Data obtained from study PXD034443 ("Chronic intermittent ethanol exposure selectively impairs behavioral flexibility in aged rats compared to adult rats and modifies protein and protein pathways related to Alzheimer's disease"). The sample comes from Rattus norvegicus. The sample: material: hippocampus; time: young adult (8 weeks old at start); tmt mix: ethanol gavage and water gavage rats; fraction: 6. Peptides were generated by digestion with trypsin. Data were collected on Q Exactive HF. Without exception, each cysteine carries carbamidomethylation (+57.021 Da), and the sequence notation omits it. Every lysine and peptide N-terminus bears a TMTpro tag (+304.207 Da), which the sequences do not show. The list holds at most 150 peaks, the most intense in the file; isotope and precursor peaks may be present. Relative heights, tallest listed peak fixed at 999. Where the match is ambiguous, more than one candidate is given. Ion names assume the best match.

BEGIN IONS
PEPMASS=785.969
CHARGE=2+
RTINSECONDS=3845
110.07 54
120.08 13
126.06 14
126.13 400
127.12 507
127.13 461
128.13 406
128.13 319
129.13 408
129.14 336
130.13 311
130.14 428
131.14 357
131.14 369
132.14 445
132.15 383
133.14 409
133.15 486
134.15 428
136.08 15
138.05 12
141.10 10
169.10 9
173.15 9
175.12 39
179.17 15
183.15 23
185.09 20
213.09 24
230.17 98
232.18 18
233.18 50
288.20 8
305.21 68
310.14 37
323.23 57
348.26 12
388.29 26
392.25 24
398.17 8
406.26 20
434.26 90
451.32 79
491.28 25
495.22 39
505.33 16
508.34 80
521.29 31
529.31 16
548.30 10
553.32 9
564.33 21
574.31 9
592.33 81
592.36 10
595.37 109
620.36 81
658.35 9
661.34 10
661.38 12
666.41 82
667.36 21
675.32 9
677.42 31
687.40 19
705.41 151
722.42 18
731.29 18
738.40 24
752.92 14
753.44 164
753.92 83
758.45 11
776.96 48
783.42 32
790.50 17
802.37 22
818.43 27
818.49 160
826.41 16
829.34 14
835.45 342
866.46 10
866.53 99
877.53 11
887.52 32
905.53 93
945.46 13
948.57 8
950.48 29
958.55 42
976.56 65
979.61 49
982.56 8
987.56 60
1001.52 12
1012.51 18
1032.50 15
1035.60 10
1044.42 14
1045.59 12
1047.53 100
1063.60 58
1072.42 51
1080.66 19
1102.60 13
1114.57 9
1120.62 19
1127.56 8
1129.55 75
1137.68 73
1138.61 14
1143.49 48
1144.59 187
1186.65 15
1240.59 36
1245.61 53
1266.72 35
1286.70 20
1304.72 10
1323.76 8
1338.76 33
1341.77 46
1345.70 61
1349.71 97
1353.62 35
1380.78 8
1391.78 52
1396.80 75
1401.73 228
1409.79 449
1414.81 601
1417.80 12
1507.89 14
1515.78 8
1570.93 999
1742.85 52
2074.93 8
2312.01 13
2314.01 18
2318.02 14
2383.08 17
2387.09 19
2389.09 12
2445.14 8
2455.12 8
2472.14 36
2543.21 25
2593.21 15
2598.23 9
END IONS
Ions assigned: y1 +K (451.32); y2 +G (508.34); y3 +S (595.37); y4 +A (666.41); y5 +S (753.44); y6 +L (866.53); y7 +L (979.61); y8 +T (1080.66); y9 +G (1137.68); b1 +E (434.26); b2 +G (491.28); b3 +T (592.33); b4 +L (705.41); b5 +L (818.49); b6 +S (905.53); b7 +A (976.56); b8 +S (1063.60); b9 +G (1120.62); b3-H2O (574.31); b4-H2O (687.40); b6-H2O (887.52); b7-H2O (958.55); b8-H2O (1045.59); b9-H2O (1102.60); a1 (406.26); a3 (564.33); a4 (677.42); a5 (790.50); a6 (877.53); a7 (948.57); a8 (1035.60); p-H2O++ (776.96); p (1570.93); cleaved tag (305.21); tag reporter (126.13); tag reporter (127.12); tag reporter (127.13); tag reporter (128.13); tag reporter (128.13); tag reporter (129.13); tag reporter (129.14); tag reporter (130.13); tag reporter (130.14); tag reporter (131.14); tag reporter (131.14); tag reporter (132.14); tag reporter (132.15); tag reporter (133.14); tag reporter (133.15); tag reporter (134.15)
Suggested sequence: EGTLLSASGK (99%)
Mods: only the fixed ones
Observed mass: 1569.923 Da
Stretches of unproven order: none